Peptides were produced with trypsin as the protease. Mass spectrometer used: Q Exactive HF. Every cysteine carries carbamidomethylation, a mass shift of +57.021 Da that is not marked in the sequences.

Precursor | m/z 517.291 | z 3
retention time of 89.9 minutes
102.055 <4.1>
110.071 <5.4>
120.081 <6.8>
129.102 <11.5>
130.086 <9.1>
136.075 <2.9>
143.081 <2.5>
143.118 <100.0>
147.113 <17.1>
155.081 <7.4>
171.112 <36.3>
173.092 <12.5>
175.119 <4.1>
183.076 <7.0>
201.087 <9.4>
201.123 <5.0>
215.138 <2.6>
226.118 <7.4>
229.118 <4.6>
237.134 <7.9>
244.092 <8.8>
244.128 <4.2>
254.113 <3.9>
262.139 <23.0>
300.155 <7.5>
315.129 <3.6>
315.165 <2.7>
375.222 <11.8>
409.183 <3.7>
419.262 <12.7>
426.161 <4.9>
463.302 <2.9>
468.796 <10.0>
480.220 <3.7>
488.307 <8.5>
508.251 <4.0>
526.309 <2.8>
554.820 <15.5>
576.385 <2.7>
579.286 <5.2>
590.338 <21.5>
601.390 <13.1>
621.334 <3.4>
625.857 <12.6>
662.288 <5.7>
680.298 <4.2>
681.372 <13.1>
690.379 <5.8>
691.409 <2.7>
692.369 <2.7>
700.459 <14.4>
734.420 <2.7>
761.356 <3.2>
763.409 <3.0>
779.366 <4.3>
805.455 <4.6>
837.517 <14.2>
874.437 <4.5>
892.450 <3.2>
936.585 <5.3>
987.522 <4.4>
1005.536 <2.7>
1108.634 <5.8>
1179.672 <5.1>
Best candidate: AVEAAGDVHVLLLDK (near certain)
Mods: none; Monoisotopic mass: 1548.8512 Da; Backbone bonds with an ion: 13 of 14; Order taken from the database: A1-V2
Peak assignments: 147.113 -> y_1+; 262.139 -> y_2+; 375.222 -> y_3+; 488.307 -> y_4+; 601.390 -> y_5+; 700.459 -> y_6+; 837.517 -> y_7+; 419.262 -> y_7++; 936.585 -> y_8+; 468.796 -> y_8++; 526.309 -> y_9++; 1108.634 -> y_10+; 554.820 -> y_10++; 1179.672 -> y_11+; 590.338 -> y_11++; 625.857 -> y_12++; 690.379 -> y_13++; 171.112 -> b_2+; 300.155 -> b_3+; 129.102 -> y_1-H2O+; 130.086 -> y_1-NH3+; 244.128 -> y_2-H2O+; 681.372 -> y_13-H2O++; 143.118 -> a_2+; 143.081 -> internal-AA; 173.092 -> internal-EA-CO; 183.076 -> internal-EA-H2O; 201.087 -> internal-EA; 201.123 -> internal-VE-CO; 229.118 -> internal-VE; 237.134 -> internal-VH; 244.092 -> internal-AGD; 315.129 -> internal-AAGD; 409.183 -> internal-GDVH; 463.302 -> internal-HVLL; 102.055 -> imm E; 110.071 -> imm H